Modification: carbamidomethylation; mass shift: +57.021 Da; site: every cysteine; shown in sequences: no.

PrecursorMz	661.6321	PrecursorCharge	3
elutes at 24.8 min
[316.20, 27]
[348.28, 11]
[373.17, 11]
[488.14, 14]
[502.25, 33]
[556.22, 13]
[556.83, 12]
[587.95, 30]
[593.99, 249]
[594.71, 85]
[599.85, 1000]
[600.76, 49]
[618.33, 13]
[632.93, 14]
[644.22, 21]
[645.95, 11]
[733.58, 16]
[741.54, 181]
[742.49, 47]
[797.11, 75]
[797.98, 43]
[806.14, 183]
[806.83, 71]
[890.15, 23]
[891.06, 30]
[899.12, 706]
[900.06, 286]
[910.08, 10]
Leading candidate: SVWECPIHIDHTCGGSK
Certainty: fairly high
Modifications: only the fixed ones; Molecular formula: C84H127N25O27S2; Mass error: -1.5 ppm; Explained intensity: 73%; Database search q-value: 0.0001; Protein: Large ribosomal subunit protein uL29m (Tb09.160.5240, Q38EM7); Location: 430-446; Neutral mass: 1981.874 Da; Stretches of unproven order: S1-V2, C5-K17
Explained peaks: 599.85 -> y15 3+; 899.12 -> y15 2+; 593.99 -> y15-H2O 3+ or y15-NH3 3+; 806.14 -> y14 2+; 741.54 -> y13 2+; 502.25 -> b4; 644.22 -> b5-H2O

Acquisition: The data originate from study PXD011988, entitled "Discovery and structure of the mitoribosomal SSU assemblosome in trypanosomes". The origin of the sample is Trypanosoma brucei brucei TREU927. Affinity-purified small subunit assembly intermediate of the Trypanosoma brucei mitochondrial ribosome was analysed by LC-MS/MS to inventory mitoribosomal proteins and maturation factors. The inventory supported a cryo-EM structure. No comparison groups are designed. Digestion was done with trypsin. Acquisition was done on LTQ Orbitrap Elite. Fragment m/z values are accurate only to about 0.5.